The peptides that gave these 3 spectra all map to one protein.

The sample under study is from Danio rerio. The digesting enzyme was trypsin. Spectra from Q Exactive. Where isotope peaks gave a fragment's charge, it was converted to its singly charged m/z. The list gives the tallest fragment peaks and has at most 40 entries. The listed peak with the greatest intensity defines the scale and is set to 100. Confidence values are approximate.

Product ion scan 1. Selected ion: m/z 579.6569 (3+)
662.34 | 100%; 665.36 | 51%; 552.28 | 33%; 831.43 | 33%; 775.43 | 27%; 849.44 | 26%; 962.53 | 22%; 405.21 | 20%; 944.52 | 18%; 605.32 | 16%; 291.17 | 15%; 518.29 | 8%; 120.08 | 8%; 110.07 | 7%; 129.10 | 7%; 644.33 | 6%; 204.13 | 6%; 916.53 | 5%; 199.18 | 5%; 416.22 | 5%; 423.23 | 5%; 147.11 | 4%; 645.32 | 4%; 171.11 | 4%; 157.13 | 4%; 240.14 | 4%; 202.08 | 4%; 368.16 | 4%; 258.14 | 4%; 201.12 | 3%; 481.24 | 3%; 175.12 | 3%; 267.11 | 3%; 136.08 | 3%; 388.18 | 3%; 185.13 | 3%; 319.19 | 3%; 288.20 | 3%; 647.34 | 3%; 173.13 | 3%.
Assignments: y(1) +K = 147.11, y(2) +G = 204.13, y(3) +S = 291.17, y(4) +N = 405.21, y(5) +I = 518.29, y(6) +S = 605.32, y(7) +G = 662.34, y(8) +L = 775.43, b(2) +AI = 185.13, b(4) +TH = 423.23, b(5) +E = 552.28, b(6) +L = 665.36, b(8) +PS = 849.44, b(9) +L = 962.53, y(1)-H2O = 129.10, y(4)-NH3 = 388.18, y(7)-H2O = 644.33, y(7)-NH3 = 645.32, b(8)-H2O = 831.43, b(8)-H2O(2+) = 416.22, b(9)-H2O = 944.52, a(2) = 157.13, internal-LG = 171.11, internal-SL-CO = 173.13, internal-SL = 201.12, internal-NS = 202.08, internal-LGS-H2O = 240.14, internal-LGS = 258.14, internal-HE = 267.11, internal-ITHE = 481.24, immonium H = 110.07
Ranked matches:
#1 AITHELPSLLGSINSGK, confident

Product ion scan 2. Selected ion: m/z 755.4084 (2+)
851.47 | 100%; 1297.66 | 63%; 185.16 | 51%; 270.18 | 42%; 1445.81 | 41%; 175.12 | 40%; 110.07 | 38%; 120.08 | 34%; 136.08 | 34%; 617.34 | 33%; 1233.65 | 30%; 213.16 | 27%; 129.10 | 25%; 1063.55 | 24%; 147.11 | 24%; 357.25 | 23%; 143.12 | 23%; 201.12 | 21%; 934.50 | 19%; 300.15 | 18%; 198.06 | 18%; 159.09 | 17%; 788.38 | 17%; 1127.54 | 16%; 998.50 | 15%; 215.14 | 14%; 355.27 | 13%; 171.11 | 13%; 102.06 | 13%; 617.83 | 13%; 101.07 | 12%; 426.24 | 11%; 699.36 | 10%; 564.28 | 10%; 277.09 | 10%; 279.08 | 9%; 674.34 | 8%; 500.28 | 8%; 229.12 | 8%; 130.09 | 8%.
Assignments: y(1) +R = 175.12, y(7) = 851.47, y(7)(2+) = 426.24, y(8) +M(ox) = 998.50, y(9)(2+) +E = 564.28, y(11) +GI = 1297.66, b(2) +LV = 213.16, b(3) +G = 270.18, y(9)-CH4SO = 1063.55, y(11)-CH4SO = 1233.65, a(2) = 185.16, internal-GI-CO = 143.12, internal-GI = 171.11, internal-SL = 201.12, internal-EM(ox) = 277.09, internal-GIE = 300.15, immonium E = 102.06, immonium H = 110.07
Ranked matches:
#1 LVGIEM(ox)PHSLLER, confident

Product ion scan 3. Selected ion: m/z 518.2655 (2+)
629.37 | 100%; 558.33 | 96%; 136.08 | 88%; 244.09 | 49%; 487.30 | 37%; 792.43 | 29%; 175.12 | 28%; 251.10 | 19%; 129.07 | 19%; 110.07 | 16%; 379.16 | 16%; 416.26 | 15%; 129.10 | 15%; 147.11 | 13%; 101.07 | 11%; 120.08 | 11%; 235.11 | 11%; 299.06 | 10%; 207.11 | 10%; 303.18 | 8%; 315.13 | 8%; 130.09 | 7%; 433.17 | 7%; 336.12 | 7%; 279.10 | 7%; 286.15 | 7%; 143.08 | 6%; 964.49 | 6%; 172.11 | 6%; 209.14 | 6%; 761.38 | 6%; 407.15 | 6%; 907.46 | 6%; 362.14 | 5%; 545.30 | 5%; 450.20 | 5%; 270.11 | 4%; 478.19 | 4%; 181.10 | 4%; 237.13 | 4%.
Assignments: y(1) +R = 175.12, y(2) +Q = 303.18, y(3) +L = 416.26, y(4) +A = 487.30, y(5) +A = 558.33, y(6) +A = 629.37, y(7) +Y = 792.43, y(8) +D = 907.46, y(9) +G = 964.49, b(2) +AG = 129.07, b(3) +D = 244.09, b(4) +Y = 407.15, b(5) +A = 478.19, y(2)-NH3 = 286.15, a(2) = 101.07, a(4) = 379.16, a(5) = 450.20, internal-AA = 143.08, internal-YA-CO = 207.11, internal-YA = 235.11, internal-DY-CO = 251.10, internal-DY = 279.10, internal-GDY = 336.12, immonium Y = 136.08
Ranked matches:
#1 AGDYAAALQR, confident

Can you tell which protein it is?
Sarcalumenin (srl, A0AUR2).

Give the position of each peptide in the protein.
AGDYAAALQR (47-56), LVGIEMPHSLLER (182-194), AITHELPSLLGSINSGK (443-459).

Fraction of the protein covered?
40 of 482 residues covered (8%).